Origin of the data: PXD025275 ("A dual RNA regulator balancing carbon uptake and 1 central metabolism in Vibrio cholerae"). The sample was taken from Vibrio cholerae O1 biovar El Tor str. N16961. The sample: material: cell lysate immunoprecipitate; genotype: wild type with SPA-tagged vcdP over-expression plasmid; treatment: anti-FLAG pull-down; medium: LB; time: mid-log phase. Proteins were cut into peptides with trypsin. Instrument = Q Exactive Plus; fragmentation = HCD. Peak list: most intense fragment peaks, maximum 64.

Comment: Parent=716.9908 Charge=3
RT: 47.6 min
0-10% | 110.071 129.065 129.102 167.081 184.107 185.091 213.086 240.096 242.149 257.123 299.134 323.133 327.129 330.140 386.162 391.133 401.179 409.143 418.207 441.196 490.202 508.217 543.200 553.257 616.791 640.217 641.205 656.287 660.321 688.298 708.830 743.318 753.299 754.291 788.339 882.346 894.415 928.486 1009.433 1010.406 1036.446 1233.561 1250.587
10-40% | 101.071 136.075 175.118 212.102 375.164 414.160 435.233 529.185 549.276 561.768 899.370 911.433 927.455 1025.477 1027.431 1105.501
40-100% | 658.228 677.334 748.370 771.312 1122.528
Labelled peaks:
ion	m/z
imm(Q)	101.07
imm(Y)	136.08
y1	175.12
int. PN-CO	184.11
a2	185.09
int. PN	212.10
b2	213.09
int. LQ	242.15
int. QQ	257.12
a3	299.13
b3	327.13
int. PNY	375.16
b4	414.16
y3-NH3	418.21
y3	435.23
b5	529.19
int. PNSDE	543.20
y4	549.28
y9-NH3++	553.26
y9++	561.77
b6-H2O	640.22
b6-NH3	641.21
int. PNSDEL	656.29
b6	658.23
y5	677.33
int. PNYAQN	688.30
a7	743.32
y6	748.37
b7-H2O	753.30
b7-NH3	754.29
b7	771.31
b8-NH3	882.35
y7-NH3	894.42
b8	899.37
y7	911.43
b9-NH3	1010.41
y8	1025.48
b9	1027.43
y9-NH3	1105.50
y9	1122.53
y10-NH3	1233.56
y10	1250.59
Best hit: DPNSDELQQPNYAQNPYR 0.99
Modified residues: none
Elemental formula: C91H133N27O34
Intensity explained: 82%
Cleavages seen: 15 of 17
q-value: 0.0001
Protein: Ubiquinol-cytochrome c reductase iron-sulfur subunit (VC_0573, Q9KUE8)
Position in protein: 94-111
Protein's organism: Vibrio cholerae
Order not fixed by the main ion series: D1-P2, P16-Y17